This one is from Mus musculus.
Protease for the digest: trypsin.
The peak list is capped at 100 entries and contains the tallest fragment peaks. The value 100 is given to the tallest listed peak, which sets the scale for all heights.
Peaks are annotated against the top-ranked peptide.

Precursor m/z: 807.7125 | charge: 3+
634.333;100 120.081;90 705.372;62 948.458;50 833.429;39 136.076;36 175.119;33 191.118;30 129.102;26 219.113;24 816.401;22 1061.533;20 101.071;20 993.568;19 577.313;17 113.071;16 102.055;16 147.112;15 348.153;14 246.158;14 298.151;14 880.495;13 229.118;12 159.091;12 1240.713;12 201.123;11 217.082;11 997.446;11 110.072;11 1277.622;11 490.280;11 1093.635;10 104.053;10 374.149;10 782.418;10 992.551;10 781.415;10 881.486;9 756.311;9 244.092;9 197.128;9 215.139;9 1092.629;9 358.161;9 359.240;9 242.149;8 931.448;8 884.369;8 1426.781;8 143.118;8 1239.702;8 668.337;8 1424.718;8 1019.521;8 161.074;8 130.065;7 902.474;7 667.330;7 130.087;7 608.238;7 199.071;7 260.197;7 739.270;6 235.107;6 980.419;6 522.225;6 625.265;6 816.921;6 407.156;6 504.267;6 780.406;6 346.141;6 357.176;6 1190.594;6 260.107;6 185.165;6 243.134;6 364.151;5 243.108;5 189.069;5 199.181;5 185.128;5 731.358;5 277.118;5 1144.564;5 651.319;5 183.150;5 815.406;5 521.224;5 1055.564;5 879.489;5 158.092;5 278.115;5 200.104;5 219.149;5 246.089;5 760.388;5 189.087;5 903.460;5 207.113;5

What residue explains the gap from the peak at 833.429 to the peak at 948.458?
The residue mass of aspartate (D) is 115.027, which matches the gap of 115.029.

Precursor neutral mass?
2420.116 Da, found by subtracting 1.00728 from the m/z and multiplying the difference by 3.

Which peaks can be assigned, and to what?
mz,ion
101.071,Q immonium
102.055,E immonium
104.053,M immonium
120.081,F immonium
136.076,Y immonium
158.092,y1-NH3
175.119,y1
185.128,int LA
189.087,int SE-CO
191.118,a2
199.071,int SE-H2O
200.104,int QA
201.123,int LD-CO
207.113,int FS-CO
215.139,int EL-CO
217.082,int SE
219.113,b2
229.118,int LD
235.107,int FS
242.149,int QI
243.134,int EL
244.092,int DQ
246.158,y2
260.107,int MQ
277.118,int FE
278.115,int YN
346.141,int FSE-H2O
348.153,b3
357.176,int LDQ
358.161,int ELD
359.240,y3
364.151,int FSE
407.156,int EYN
490.280,y4
577.313,y5
608.238,b5-NH3
625.265,b5
634.333,y6
705.372,y7
739.270,b6-NH3
756.311,b6
760.388,y14-H2O++
815.406,y8-H2O
816.401,y8-NH3
833.429,y8
884.369,b7
931.448,y9-NH3
948.458,y9
980.419,b8-NH3
997.446,b8
1061.533,y10
1190.594,y11
1277.622,y12

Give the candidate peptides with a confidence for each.
AFEYNMQIFSELDQAGSMLAR
Confidence in the match: 0.99
Apparently also in the isolation window: GMGGAFVLVLYDEIK/2 at m/z 806.43, with y1 147.112, b2 189.069, b3 246.089, y2 260.197, b5 374.149, y4 504.267, y5 667.330, y7 879.489